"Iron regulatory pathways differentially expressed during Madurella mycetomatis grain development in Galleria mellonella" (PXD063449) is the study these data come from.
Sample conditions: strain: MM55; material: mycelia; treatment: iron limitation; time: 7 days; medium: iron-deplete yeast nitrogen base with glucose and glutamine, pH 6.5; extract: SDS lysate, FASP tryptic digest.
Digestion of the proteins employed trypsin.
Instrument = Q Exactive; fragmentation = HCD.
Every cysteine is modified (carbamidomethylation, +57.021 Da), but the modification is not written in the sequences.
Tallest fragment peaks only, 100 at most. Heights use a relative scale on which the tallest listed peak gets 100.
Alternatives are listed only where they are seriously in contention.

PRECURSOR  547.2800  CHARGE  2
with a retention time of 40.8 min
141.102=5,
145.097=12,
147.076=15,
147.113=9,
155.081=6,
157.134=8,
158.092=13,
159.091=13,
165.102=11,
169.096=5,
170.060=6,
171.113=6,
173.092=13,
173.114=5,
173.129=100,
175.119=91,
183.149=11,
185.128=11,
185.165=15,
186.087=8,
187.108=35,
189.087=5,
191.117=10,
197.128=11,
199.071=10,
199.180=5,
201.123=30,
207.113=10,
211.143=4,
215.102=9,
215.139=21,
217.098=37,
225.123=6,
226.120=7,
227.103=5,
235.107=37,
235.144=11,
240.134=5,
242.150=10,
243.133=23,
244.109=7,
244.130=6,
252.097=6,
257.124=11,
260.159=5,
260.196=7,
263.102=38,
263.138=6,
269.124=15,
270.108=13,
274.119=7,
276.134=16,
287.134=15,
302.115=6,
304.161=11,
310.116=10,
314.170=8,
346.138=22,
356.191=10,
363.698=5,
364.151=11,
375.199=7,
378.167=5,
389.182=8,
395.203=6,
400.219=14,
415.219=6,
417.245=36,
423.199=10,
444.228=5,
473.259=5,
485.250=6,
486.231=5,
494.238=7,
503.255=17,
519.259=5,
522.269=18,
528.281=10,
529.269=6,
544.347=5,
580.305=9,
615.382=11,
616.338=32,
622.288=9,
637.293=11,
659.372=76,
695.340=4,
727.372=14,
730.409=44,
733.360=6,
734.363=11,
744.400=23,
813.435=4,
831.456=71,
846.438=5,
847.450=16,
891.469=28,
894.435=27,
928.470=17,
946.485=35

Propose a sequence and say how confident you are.
#1 FDTAIELER (confident)

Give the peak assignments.
158.092 = y1-NH3, 175.119 = y1, 235.107 = a2, 263.102 = b2, 287.134 = y2-NH3, 304.161 = y2, 314.170 = int(AIE), 346.138 = b3-H2O, 364.151 = b3, 400.219 = y3-NH3, 415.219 = int(TAIE), 417.245 = y3, 528.281 = y4-H2O, 659.372 = y5, 730.409 = y6, 831.456 = y7, 928.470 = y8-H2O, 946.485 = y8

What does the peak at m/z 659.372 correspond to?
m/z 659.372 is y5: the last 5 residues (IELER), charge 1+.

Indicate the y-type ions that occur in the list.
y1, y2, y3, y5, y6, y7 and y8.

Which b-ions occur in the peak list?
b2 and b3.

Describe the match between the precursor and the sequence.
Since the calculated m/z is 547.2798, the error works out to +0.3 ppm.